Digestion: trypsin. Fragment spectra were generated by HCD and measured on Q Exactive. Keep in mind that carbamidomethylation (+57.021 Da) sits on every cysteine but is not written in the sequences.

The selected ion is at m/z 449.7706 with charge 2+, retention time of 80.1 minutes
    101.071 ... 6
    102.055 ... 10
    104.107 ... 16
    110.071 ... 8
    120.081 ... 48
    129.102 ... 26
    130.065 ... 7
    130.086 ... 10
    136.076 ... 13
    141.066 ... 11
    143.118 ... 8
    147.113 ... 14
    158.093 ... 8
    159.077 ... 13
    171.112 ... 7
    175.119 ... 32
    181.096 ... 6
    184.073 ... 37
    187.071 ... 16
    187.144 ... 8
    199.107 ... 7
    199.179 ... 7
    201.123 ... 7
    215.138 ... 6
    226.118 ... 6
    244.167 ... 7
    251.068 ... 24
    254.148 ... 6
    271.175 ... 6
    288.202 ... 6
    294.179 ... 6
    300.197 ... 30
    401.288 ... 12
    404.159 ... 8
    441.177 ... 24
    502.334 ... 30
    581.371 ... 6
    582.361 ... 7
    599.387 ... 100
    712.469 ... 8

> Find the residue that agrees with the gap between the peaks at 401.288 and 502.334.
Gap of 101.046 observed, consistent with residue mass 101.048 for threonine (T).

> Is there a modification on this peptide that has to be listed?
The answer is no.

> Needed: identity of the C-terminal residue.
Arginine, i.e. R.

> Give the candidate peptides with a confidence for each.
{"ADLPTLLR": 0.99}

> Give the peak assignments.
599.387 [y5], 175.119 [y1], 300.197 [y5(2+)], 502.334 [y4], 187.071 [b2], 159.077 [a2], 401.288 [y3], 712.469 [y6], 187.144 [internal TL-CO], 158.093 [y1-NH3], 171.112 [internal PT-CO], 582.361 [y5-NH3], 199.107 [internal PT], 581.371 [y5-H2O], 288.202 [y2], 271.175 [y2-NH3], 215.138 [internal TL], 181.096 [internal PT-H2O]

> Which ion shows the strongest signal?
m/z 599.387 represents y5, namely the last 5 residues (PTLLR), charge 1+.